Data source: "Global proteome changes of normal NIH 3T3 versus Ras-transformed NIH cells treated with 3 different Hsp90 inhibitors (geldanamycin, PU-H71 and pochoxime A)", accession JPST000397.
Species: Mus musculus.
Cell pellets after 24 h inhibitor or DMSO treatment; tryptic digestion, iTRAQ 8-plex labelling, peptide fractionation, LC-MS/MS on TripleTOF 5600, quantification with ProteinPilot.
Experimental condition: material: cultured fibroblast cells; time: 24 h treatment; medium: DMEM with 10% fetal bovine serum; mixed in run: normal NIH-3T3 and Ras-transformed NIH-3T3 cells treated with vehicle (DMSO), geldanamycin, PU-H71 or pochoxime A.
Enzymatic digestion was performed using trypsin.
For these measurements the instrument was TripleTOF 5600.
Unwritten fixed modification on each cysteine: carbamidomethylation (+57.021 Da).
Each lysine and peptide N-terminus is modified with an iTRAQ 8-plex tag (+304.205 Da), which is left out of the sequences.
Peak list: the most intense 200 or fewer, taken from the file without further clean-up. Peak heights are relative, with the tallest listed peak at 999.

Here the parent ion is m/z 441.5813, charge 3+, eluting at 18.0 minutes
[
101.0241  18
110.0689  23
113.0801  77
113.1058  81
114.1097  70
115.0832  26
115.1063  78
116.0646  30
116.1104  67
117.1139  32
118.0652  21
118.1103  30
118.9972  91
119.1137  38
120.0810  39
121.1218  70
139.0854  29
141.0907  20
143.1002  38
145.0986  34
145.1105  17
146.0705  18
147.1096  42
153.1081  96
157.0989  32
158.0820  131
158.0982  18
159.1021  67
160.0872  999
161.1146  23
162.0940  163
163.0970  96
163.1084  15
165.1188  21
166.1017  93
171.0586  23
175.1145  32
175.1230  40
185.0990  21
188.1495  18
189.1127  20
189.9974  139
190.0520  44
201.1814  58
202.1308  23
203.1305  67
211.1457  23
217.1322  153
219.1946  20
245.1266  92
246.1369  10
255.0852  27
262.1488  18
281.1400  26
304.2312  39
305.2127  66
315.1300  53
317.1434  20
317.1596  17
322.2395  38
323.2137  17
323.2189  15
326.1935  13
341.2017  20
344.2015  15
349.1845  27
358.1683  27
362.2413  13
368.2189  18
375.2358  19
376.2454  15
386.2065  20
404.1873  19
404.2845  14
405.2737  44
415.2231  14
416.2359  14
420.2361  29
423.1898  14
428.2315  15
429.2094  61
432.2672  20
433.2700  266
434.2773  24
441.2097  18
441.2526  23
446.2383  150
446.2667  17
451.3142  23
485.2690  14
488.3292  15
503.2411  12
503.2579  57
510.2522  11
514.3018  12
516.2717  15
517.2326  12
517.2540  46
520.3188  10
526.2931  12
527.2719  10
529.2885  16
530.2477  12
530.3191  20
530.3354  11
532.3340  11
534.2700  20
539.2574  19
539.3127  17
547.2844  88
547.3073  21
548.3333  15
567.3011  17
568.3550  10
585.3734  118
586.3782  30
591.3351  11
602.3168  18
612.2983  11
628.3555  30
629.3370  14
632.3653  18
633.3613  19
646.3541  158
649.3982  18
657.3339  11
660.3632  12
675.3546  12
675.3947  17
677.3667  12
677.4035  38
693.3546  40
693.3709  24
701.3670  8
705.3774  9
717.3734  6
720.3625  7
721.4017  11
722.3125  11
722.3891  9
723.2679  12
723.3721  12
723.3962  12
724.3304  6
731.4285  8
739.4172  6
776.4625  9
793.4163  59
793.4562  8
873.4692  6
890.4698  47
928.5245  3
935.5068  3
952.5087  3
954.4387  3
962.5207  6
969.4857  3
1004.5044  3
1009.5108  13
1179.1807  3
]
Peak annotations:
reporter	113.1058
reporter	114.1097
reporter	115.1063
reporter	116.1104
reporter	117.1139
reporter	118.1103
reporter	119.1137
reporter	121.1218
y2-NH3	245.1266
y2	262.1488
whole tag	305.2127
y3	349.1845
a1	405.2737
y4-H2O	428.2315
y4-NH3	429.2094
b1	433.2700
b1 iso1	434.2773
y4	446.2383
y5-NH3	530.2477
b2	530.3191
y5	547.2844
y6-NH3	629.3370
y6	646.3541
a3	649.3982
b3-NH3	660.3632
b3	677.4035
b4	776.4625
y7	793.4163
y8	890.4698
Best hit: QPFVTPSSR - 99%
Mods: only the fixed ones
Elemental formula: C52[13C]7H95N16[15N]O17
Calculated mass: 1321.7297 Da
Error: -5.8 ppm
Intensity explained: 27%
Backbone bonds with an ion: 7 of 8
Protein match: Nuclear pore complex protein Nup107 (Nup107, Q8BH74)
Residues: 61-69
Stretches of unproven order: S8-R9